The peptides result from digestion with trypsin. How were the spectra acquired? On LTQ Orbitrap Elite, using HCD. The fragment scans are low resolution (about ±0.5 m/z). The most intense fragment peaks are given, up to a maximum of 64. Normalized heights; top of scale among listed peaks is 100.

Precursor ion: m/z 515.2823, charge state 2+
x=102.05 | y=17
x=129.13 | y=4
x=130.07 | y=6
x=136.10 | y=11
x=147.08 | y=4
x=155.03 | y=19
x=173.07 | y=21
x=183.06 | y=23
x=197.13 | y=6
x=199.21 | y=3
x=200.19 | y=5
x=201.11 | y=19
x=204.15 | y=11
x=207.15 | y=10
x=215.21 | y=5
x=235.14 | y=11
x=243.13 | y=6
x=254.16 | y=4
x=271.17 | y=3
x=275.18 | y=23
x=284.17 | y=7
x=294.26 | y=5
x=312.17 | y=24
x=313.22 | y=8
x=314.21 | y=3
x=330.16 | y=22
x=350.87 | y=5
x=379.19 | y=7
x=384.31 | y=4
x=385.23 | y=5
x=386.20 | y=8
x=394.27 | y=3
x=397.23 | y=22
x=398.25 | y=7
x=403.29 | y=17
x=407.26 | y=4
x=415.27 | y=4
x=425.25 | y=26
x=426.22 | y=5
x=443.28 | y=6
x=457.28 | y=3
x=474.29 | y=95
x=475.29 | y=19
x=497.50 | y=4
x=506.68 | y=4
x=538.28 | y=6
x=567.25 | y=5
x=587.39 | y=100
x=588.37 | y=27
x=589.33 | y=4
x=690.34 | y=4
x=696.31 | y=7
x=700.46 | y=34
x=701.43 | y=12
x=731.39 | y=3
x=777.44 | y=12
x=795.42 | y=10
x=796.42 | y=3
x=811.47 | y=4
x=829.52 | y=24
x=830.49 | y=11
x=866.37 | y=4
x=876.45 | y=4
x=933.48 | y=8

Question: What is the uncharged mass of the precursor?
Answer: Evaluating 2 × (m/z − 1.00728) gives 1028.550 Da.

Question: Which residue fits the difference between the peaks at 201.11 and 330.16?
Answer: Measured gap 129.05 versus residue mass 129.04: a match to glutamate (E).

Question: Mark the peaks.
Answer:
* 147.08 = y1+
* 204.15 = y2+
* 275.18 = y3+
* 403.29 = y4+
* 474.29 = y5+
* 587.39 = y6+
* 294.26 = y6++
* 700.46 = y7+
* 350.87 = y7++
* 829.52 = y8+
* 201.11 = b2+
* 330.16 = b3+
* 443.28 = b4+
* 129.13 = y1-H2O+
* 130.07 = y1-NH3+
* 385.23 = y4-H2O+
* 386.20 = y4-NH3+
* 457.28 = y5-NH3+
* 811.47 = y8-H2O+
* 183.06 = b2-H2O+
* 312.17 = b3-H2O+
* 425.25 = b4-H2O+
* 538.28 = b5-H2O+
* 866.37 = b9-NH3+
* 102.05 = a1+
* 173.07 = a2+
* 475.29 = y5+ 13C
* 588.37 = y6+ 13C
* 701.43 = y7+ 13C
* 830.49 = y8+ 13C

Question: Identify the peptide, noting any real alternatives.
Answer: EAEIIAQAGK
Chance of being right: 99%
Also possible: -

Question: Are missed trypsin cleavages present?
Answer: Zero missed sites.

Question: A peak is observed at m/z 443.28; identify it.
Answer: m/z 443.28 is assigned as b4+, that is, the first 4 residues (EAEI), charge 1+.